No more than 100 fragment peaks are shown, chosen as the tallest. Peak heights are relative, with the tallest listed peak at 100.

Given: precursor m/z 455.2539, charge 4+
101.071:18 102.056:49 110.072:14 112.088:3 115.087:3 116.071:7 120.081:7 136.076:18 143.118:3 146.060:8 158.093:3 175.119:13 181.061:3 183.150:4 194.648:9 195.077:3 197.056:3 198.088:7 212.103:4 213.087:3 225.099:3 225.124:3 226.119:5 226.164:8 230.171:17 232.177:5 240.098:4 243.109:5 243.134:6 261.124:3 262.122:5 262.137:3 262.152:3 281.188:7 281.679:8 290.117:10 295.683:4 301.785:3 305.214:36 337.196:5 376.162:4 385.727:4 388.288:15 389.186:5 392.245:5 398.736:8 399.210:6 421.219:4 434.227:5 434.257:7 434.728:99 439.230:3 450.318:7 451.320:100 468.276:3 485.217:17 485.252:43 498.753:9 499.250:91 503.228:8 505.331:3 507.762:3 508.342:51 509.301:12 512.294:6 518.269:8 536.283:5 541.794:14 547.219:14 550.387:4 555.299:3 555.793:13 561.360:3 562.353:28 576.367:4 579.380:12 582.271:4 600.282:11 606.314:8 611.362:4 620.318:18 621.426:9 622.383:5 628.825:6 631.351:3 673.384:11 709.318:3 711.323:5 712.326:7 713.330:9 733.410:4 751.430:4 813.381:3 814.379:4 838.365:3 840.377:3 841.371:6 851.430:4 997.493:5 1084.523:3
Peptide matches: {"[TMTpro]-ERYDEIEQK[TMTpro]": 0.99}
Modified residues: a TMTpro tag on the N-terminus and a TMTpro tag on K9 | Chemical formula: C67[13C]14H130N16[15N]4O26 | Explained intensity: 46% | Cleavages seen: 7 of 8 | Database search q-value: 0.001 | Order taken from the database: Y3-D4
Fragment assignments:
451.32 y1
226.16 y1++
579.38 y2
434.26 b1
295.68 b2++
434.73 b4++
997.49 b5
499.25 b5++
555.79 b6++
620.32 b7++
281.68 y2-NH3++
606.31 y7-NH3++
851.43 b4-NH3
101.07 immonium Q
102.06 immonium E
112.09 immonium R-NH3
136.08 immonium Y
305.21 whole tag

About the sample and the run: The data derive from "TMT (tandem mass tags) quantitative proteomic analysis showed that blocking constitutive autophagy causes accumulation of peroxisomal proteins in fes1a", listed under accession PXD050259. Derived from Arabidopsis thaliana. The sample: material: seedlings; medium: MS solid medium. Digestion: trypsin. The peptide ions were fragmented by HCD; the mass spectrometer was Q Exactive HF.